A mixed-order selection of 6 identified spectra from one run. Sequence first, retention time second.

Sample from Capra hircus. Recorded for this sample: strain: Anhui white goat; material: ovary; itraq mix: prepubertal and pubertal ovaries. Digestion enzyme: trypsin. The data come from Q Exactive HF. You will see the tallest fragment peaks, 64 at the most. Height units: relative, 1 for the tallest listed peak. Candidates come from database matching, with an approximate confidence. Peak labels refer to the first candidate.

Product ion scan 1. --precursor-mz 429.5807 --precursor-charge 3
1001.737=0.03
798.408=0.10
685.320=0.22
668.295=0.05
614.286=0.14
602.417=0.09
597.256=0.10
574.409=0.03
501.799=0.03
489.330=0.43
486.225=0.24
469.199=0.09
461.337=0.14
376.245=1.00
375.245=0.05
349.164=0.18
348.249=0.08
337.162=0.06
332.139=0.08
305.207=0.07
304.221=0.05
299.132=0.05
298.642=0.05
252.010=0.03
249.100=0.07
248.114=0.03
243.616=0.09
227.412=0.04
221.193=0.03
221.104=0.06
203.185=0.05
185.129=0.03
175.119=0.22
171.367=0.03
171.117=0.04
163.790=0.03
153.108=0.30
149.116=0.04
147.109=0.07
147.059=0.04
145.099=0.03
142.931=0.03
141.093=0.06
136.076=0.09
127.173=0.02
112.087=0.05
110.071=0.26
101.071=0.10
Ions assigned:
ion	m/z
immonium Q	101.071
immonium H	110.071
immonium R-NH3	112.087
y1	175.119
int. LA	185.129
y3²⁺	243.616
y4-NH3²⁺	299.132
y2-NH3	332.139
int. AQH	337.162
a1	348.249
y2	349.164
b1	376.245
a2	461.337
y3-NH3	469.199
y3	486.225
b2	489.330
y4-NH3	597.256
b3	602.417
y4	614.286
y5-NH3	668.295
y5	685.320
y6	798.408
Match: [+304.2054]-ALLAQHC[+71.0371]R (confidence 0.90)
Eluted at 26.7 min

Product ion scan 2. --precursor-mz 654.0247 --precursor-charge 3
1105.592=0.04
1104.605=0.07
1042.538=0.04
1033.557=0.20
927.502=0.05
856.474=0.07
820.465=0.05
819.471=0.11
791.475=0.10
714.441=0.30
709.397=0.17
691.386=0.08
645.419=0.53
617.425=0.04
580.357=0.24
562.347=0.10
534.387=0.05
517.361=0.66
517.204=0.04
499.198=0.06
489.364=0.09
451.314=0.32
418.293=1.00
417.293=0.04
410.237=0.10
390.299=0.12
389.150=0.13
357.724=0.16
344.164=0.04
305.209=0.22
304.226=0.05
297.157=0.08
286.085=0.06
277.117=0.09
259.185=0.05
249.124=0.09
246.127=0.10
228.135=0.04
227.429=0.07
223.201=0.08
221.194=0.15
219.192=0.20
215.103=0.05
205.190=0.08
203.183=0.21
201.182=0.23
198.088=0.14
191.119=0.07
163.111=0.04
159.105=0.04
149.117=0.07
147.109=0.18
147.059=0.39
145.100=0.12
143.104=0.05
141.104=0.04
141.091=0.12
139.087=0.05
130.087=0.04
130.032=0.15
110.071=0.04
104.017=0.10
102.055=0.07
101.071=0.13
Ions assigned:
ion	m/z
immonium Q	101.071
immonium E	102.055
int. VD	215.103
int. VQ	228.135
int. FE-CO	249.124
int. FE	277.117
intact tag	305.209
a1	390.299
b1	418.293
y1	451.314
a2	489.364
int. QC[+71.0371]VD	517.204
b2	517.361
y2-H2O	562.347
y2	580.357
a3	617.425
b3	645.419
y3-H2O	691.386
y3	709.397
a4	791.475
b4	819.471
y5	927.502
b6	1033.557
y6	1042.538
Match: [+304.2054]-LVQC[+71.0371]VDAFEEK[+304.2054] (confidence 0.90)
Eluted at 48.0 min

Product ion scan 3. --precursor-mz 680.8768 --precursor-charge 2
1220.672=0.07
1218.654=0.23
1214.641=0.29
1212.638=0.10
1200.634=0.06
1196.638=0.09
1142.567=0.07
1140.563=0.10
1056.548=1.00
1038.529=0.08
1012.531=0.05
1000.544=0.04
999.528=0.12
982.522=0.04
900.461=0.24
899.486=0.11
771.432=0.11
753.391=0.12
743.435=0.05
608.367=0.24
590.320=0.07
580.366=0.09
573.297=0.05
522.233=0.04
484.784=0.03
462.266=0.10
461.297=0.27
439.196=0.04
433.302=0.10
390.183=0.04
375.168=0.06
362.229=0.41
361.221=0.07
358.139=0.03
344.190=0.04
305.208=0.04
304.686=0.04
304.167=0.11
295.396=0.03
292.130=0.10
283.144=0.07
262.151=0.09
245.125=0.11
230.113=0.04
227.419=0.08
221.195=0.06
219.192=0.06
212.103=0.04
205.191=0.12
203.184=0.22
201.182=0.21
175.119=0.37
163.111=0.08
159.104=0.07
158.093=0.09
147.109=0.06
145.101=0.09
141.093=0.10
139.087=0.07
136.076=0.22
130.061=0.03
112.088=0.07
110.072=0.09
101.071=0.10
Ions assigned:
ion	m/z
immonium Q	101.071
immonium R-NH3	112.088
immonium Y	136.076
y1-NH3	158.093
y1	175.119
int. QT-H2O	212.103
int. QT	230.113
y2-NH3	245.125
y2	262.151
int. YQ	292.130
y3-NH3	344.190
y3	361.221
b1	362.229
a2	433.302
int. FYQ	439.196
b2	461.297
y4	462.266
y5-NH3	573.297
a3	580.366
y5	590.320
b3	608.367
a4	743.435
y6	753.391
b4	771.432
b5	899.486
y7	900.461
b6-H2O	982.522
y8	999.528
b6	1000.544
Match: [+304.2054]-GVFYQTVSR (confidence 0.99)
Eluted at 35.9 min

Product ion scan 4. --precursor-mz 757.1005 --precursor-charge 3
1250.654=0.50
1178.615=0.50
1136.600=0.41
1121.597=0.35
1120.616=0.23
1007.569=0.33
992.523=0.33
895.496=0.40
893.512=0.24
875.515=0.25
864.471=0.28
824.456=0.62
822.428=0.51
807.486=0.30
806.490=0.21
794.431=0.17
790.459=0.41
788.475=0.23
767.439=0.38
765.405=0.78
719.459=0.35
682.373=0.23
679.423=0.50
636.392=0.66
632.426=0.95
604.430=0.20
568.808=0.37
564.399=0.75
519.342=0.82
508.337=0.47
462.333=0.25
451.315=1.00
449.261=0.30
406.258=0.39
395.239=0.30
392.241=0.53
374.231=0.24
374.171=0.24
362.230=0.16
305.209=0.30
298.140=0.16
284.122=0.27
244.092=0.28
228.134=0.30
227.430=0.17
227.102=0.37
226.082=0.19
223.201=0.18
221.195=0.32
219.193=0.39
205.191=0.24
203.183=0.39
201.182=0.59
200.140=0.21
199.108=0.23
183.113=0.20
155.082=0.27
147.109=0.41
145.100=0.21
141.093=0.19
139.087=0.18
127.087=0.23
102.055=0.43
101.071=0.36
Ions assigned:
ion	m/z
immonium Q	101.071
immonium E	102.055
intact tag	305.209
b1	406.258
y1	451.315
b2	519.342
y2	564.399
a3	604.430
b3	632.426
y3	679.423
b4	719.459
b5-H2O	788.475
y4-NH3	790.459
b5	806.490
y4	807.486
b6-H2O	875.515
b6	893.512
b7	1007.569
b8	1136.600
b9	1250.654
Match: [+304.2054]-TLISSSNENLVQN[+0.9840]LK[+304.2054] (confidence 0.99)
Eluted at 43.4 min

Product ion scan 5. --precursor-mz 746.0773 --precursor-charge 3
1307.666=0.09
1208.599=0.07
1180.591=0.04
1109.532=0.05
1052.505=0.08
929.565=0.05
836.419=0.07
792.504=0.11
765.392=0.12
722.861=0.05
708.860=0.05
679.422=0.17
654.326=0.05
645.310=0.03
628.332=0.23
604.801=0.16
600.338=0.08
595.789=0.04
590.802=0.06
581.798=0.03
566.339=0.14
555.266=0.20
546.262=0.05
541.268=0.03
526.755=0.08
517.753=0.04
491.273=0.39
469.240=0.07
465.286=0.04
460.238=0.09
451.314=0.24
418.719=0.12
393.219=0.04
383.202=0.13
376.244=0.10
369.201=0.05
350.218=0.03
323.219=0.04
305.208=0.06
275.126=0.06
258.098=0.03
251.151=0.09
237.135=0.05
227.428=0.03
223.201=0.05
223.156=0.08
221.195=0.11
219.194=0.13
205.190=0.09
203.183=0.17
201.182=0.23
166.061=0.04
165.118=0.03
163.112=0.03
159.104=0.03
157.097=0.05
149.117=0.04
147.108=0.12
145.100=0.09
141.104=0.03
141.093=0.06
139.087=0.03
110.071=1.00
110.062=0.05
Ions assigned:
ion	m/z
immonium H	110.071
int. GV	157.097
int. HL-CO	223.156
int. VH	237.135
int. HL	251.151
intact tag	305.208
int. VHL	350.218
b1	376.244
b4²⁺	383.202
int. GVVH	393.219
b5²⁺	418.719
y1	451.314
b6-H2O²⁺	460.238
y5²⁺	465.286
b6²⁺	469.240
b2	491.273
b7-H2O²⁺	517.753
b7²⁺	526.755
b8-H2O²⁺	546.262
b8²⁺	555.266
y2	566.339
b9-H2O²⁺	595.789
a3	600.338
b9²⁺	604.801
b3	628.332
b10²⁺	654.326
y3	679.422
b11²⁺	722.861
b4	765.392
y4	792.504
b5	836.419
y5	929.565
b7	1052.505
b8	1109.532
a9	1180.591
b9	1208.599
b10	1307.666
Match: [+304.2054]-ADHHATN[+0.9840]GVVHLIDK[+304.2054] (confidence 0.99)
Eluted at 32.9 min

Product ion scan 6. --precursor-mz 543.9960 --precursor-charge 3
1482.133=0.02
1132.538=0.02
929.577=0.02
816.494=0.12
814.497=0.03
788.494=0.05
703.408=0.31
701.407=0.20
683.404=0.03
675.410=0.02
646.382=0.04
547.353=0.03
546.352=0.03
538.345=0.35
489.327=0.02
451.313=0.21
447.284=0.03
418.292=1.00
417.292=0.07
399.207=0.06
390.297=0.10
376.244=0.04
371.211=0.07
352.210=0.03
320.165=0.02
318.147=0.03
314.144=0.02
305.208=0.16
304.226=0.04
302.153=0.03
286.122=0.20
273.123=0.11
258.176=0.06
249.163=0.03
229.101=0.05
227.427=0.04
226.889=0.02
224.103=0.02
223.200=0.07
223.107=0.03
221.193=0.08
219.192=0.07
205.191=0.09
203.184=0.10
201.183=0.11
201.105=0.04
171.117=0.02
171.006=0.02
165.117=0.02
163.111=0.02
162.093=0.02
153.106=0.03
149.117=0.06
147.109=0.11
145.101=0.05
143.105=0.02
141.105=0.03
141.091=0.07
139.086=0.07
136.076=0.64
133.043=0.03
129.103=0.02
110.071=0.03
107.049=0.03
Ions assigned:
ion	m/z
immonium Y	136.076
int. MGL	302.153
intact tag	305.208
a1	390.297
b1	418.292
y1	451.313
y2	538.345
b3	646.382
a4	675.410
y3-H2O	683.404
y3	701.407
b4	703.408
a5	788.494
y4	814.497
b5	816.494
b6	929.577
Match: [+304.2054]-IPMGLLYSK[+304.2054] (confidence 0.99)
Eluted at 52.0 min